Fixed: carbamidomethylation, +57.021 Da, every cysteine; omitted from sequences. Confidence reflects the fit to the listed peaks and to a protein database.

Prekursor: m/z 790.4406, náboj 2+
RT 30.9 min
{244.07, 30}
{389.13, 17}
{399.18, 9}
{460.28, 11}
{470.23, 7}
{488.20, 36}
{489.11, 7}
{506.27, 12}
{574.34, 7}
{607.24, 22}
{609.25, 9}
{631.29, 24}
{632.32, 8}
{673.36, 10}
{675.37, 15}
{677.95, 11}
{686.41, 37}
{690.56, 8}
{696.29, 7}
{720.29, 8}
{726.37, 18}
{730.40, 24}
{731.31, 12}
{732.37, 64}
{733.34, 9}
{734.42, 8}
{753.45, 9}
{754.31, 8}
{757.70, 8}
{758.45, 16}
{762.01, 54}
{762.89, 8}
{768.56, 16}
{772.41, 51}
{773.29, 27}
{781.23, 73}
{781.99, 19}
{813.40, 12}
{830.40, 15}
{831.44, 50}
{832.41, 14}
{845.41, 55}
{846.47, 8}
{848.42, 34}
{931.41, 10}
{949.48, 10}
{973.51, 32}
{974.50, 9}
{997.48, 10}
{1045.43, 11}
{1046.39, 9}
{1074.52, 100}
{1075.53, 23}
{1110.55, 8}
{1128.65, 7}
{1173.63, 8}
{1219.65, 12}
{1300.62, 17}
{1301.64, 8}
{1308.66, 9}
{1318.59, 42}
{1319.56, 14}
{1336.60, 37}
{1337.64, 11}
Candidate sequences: {"(-17.03)-QPPTVTKITGGSSVPK": 0.99}
PTMs: cyclisation to pyroglutamate on the N-terminus
Elemental formula: C70H118N18O23
Monoisotopic mass: 1578.8617 Da
Error: +3.1 ppm
Intensity explained: 66%
Bond coverage: 9 of 15
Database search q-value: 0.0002
Peak assignments:
- 244.07: y2
- 389.13: b4-H2O
- 488.20: b5-H2O
- 506.27: b5
- 574.34: y6
- 607.24: b6
- 631.29: y7
- 632.32: y7 iso1
- 686.41: y14++
- 732.37: y8
- 733.34: y8 iso1
- 781.23: precursor-H2O++
- 830.40: b8-H2O
- 831.44: b8-NH3
- 832.41: b8-NH3 iso1
- 845.41: y9
- 846.47: y9 iso1
- 848.42: b8
- 931.41: b9-H2O
- 949.48: b9
- 973.51: y10
- 974.50: y10 iso1
- 1045.43: b11-H2O
- 1046.39: b11-H2O iso1
- 1074.52: y11
- 1075.53: y11 iso1
- 1173.63: y12
- 1219.65: b13-H2O
- 1308.66: a14
- 1318.59: b14-H2O
- 1319.56: b14-H2O iso1
- 1336.60: b14
- 1337.64: b14 iso1

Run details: Data were collected with CID fragmentation on Orbitrap Fusion ETD. Fragment masses are of low resolution, good to about 0.5 m/z. Source: synthetic peptides.